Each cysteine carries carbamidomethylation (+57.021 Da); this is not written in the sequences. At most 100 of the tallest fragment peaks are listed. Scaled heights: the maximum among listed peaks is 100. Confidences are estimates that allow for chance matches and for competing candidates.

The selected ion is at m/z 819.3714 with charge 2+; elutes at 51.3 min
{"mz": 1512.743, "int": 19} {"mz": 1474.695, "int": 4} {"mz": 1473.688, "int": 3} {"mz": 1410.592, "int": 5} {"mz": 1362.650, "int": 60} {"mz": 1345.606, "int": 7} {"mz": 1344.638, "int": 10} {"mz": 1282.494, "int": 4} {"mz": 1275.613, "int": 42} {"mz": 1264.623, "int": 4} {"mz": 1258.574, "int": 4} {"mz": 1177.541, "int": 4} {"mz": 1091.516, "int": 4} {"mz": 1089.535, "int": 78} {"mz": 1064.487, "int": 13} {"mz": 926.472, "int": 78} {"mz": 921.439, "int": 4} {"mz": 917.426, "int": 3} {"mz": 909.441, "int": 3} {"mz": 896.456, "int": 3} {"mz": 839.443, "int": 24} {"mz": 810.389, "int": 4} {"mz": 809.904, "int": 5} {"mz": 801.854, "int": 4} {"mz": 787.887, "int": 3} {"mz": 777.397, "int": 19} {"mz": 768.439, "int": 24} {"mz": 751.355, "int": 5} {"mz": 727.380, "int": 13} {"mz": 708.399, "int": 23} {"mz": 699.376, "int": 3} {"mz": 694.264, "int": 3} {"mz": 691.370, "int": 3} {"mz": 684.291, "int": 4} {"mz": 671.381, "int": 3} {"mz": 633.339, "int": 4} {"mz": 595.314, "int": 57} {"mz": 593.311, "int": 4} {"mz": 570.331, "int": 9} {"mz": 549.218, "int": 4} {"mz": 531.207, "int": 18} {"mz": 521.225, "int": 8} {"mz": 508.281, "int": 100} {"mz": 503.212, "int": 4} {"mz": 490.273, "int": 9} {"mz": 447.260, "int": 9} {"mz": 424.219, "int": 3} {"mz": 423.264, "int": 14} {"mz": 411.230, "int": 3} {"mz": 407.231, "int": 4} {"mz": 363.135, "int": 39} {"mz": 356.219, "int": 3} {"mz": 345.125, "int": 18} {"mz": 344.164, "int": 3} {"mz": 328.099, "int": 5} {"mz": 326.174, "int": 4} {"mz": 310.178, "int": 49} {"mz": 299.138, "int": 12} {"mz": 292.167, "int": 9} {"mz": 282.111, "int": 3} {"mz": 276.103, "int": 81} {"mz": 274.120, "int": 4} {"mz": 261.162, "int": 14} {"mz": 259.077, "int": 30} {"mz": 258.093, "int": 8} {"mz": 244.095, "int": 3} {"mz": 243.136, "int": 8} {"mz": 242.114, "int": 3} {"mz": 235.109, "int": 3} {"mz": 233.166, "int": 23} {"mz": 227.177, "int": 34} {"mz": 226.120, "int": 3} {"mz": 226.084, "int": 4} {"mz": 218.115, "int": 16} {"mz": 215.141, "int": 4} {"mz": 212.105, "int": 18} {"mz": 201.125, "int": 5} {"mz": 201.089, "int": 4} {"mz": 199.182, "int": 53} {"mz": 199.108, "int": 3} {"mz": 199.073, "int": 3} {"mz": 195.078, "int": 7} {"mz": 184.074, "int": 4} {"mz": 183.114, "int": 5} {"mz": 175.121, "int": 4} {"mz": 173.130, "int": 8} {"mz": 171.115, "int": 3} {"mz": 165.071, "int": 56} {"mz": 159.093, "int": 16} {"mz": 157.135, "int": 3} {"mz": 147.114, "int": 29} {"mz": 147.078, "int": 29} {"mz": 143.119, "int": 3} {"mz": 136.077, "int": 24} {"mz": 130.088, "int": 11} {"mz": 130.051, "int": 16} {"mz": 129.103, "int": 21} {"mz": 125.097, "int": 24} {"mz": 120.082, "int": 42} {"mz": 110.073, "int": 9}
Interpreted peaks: y1 (147.114), y2 (310.178), y3 (411.230), y4 (508.281), y5 (595.314), y6 (708.399), y7 (839.443), y8 (926.472), y9 (1089.535), y10 (1275.613), y11 (1362.650), b2 (276.103), b3 (363.135), b4 (549.218), y1-H2O (129.103), y1-NH3 (130.088), y2-H2O (292.167), y4-H2O (490.273), y6-NH3 (691.370), y8-NH3 (909.441), y11-H2O (1344.638), y12-NH3 (1473.688), b2-CH4SO (212.105), b2-H2O (258.093), b2-NH3 (259.077), b3-CH4SO (299.138), b3-H2O (345.125), b4-H2O (531.207), b5-H2O (694.264), a4 (521.225), int PT-CO (171.115), int LS-CO (173.130), int LS-H2O (183.114), int PT (199.108), int LS (201.125), int SW (274.120), imm(Y) (136.077), imm(W) (159.093), y12-NH3 13C (1474.695)
Call: M[Oxidation]QSWYSMLSPTYK
Confidence: 99%
Other contenders: -
Calculated monoisotopic mass: 1636.7266 Da | Share of listed intensity explained: 60% | Backbone bonds with an ion: 11 of 12 | Organism: Homo sapiens | Residues the ladder does not order: M1-Q2

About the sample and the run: The origin of the sample is Homo sapiens. Protein cleavage by trypsin. Precursors were fragmented using HCD.